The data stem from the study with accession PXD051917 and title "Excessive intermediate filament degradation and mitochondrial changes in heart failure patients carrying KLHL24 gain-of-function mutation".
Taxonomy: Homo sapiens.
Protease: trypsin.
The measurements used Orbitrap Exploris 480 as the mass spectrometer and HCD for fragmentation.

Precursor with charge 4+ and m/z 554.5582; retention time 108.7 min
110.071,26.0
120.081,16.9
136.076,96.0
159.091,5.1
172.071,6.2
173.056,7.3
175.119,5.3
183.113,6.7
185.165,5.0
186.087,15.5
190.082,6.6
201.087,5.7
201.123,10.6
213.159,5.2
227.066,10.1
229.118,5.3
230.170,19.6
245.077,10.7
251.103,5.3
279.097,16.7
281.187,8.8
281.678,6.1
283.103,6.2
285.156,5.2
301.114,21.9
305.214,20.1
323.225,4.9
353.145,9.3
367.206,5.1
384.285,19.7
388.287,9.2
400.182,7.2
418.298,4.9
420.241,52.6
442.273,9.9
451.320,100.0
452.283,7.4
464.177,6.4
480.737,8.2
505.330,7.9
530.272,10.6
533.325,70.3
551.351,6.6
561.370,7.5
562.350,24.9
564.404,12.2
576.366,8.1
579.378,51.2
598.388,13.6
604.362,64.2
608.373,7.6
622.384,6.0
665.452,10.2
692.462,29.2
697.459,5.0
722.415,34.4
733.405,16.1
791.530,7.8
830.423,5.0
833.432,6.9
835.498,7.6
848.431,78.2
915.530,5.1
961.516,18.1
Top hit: (tmtpro)-DLAEDLYDGQVLQK(tmtpro) (confidence 99%)
Mods: a TMTpro tag on the N-terminus and a TMTpro tag on K14 | Elemental formula: C86[13C]14H161N19[15N]4O32 | Theoretical neutral mass: 2214.2029 Da | Explained intensity: 73% | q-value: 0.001 | Protein: Alpha-parvin (PARVA, Q9NVD7) | Position in protein: 118-131 | Species: Homo sapiens | Observed mass: 2214.204 Da
Peak assignments: 451.320 is y1+ | 579.378 is y2+ | 692.462 is y3+ | 791.530 is y4+ | 420.241 is b1+ | 533.325 is b2+ | 604.362 is b3+ | 733.405 is b4+ | 848.431 is b5+ | 961.516 is b6+ | 561.370 is y2-H2O+ | 562.350 is y2-NH3+ | 281.678 is y2-NH3++ | 833.432 is y12-NH3++ | 830.423 is b5-H2O+ | 505.330 is a2+ | 576.366 is a3+ | 173.056 is int DG | 185.165 is int VL-CO | 186.087 is int GQ | 201.087 is int AE | 201.123 is int DL-CO | 213.159 is int VL | 227.066 is int ED-H2O | 229.118 is int DL | 245.077 is int ED | 251.103 is int YD-CO | 279.097 is int YD | 285.156 is int GQV | 301.114 is int DGQ | 400.182 is int DGQV | 464.177 is int YDGQ | 136.076 is immonium Y | 305.214 is tag ion
Probable second peptide in the scan: (tmtpro)-FVGNIYTLK(tmtpro) (3+), giving 551.351 is b2+ | 564.404 is y2+ | 608.373 is b3+ | 665.452 is y3+ | 722.415 is b4+ | 835.498 is b5+